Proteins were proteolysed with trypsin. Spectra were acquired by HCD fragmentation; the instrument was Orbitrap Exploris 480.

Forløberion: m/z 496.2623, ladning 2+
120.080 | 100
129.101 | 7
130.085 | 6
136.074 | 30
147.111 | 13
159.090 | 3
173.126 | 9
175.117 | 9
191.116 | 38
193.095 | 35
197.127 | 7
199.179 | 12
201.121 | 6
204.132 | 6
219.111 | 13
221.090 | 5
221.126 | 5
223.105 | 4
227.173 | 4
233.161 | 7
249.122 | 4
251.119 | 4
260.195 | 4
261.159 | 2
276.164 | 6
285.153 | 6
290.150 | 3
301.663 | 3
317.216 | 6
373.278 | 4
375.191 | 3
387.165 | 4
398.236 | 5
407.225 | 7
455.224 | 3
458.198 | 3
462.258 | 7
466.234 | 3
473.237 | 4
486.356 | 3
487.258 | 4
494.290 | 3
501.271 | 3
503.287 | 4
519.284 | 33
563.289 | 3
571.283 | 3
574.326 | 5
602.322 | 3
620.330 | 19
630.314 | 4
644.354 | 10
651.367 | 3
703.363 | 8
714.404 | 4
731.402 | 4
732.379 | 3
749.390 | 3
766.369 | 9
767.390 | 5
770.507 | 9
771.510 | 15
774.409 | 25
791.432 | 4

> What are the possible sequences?
[Gln->pyro-Glu]-QLFTGSVTR [99%]

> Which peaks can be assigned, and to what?
  175.117 y1
  276.164 y2
  462.258 y4
  519.284 y5
  620.330 y6
  767.390 y7
  473.237 b4
  501.271 y5-H2O
  602.322 y6-H2O
  301.663 y6-H2O 2+
  749.390 y7-H2O
  455.224 b4-H2O
  197.127 a2
  487.258 precursor-H2O 2+
  120.080 F immonium

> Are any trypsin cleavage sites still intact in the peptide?
None present.

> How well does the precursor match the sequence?
Calculation gives m/z 496.2640, hence an error of -3.4 ppm.